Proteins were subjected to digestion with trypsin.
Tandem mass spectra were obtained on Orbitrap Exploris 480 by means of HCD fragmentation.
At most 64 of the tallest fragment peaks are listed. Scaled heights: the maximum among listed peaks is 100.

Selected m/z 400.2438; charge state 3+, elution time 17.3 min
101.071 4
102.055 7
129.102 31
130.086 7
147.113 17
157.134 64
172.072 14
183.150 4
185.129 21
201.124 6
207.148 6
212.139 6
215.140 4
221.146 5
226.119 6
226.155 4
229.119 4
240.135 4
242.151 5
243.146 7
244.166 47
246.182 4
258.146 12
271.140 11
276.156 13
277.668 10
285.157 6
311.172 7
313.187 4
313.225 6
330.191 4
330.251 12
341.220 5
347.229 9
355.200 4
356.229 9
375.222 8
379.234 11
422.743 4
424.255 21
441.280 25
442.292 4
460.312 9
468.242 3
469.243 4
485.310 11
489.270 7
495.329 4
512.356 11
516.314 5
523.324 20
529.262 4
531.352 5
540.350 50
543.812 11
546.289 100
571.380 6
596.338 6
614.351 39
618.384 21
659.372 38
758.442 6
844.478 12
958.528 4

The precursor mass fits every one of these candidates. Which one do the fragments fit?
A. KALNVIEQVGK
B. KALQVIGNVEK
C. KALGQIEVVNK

(B)
How many b and y ions does each candidate match? 2 for A, 12 for B and 2 for C.

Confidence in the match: 0.99
Fragment annotation:
147.113	y1
276.156	y2
375.222	y3
489.270	y4
546.289	y5
659.372	y6
330.191	y6(2+)
758.442	y7
313.225	b3
441.280	b4
221.146	b4(2+)
540.350	b5
129.102	y1-18
130.086	y1-17
258.146	y2-18
529.262	y5-17
424.255	b4-17
212.139	b4-18(2+)
523.324	b5-17
512.356	a5
157.134	int(AL-28)
172.072	int(GN)
185.129	int(AL)
201.124	int(VE-28)
229.119	int(VE)
242.151	int(LQ)
271.140	int(GNV)
285.157	int(IGN)
313.187	int(ALQ)
341.220	int(LQV)
101.071	imm. Q
102.055	imm. E
Probable second peptide in the scan: IKNPESALTVK, charge 3, m/z 400.57; its peaks: y2 246.182, y3 347.229, b3 356.229, y4 460.312, y5 531.352, y6 618.384, y8 844.478